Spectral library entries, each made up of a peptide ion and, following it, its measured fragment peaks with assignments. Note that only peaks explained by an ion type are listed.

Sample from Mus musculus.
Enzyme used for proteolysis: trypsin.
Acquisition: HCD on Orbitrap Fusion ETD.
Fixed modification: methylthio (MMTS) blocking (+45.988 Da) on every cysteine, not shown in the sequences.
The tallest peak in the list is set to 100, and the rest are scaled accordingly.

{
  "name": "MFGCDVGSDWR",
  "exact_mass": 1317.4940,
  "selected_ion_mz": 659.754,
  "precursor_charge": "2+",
  "masses": [120.08, 175.12, 251.12, 361.20, 620.28, 719.34, 1040.39, 1187.46],
  "heights": [100, 46, 46, 50, 36, 25, 38, 21],
  "ion": ["imm F", "y1", "a2", "y2", "y5", "y6", "y9", "y10"]
}
Conf.: firm, 99%

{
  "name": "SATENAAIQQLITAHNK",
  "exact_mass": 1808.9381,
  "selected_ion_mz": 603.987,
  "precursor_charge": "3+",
  "masses": [129.10, 131.08, 147.11, 159.08, 257.12, 398.22, 570.30, 627.28, 683.39, 796.47, 832.43, 907.50, 924.52, 1052.59],
  "heights": [49, 96, 50, 51, 40, 52, 100, 46, 94, 56, 35, 36, 49, 50],
  "ion": ["y1-H2O", "y2++", "y1", "b2", "internal NAA", "y3", "y5", "b7-H2O", "y6", "y7", "b16++", "y8-NH3", "y8", "y9"]
}
Conf.: firm, 99%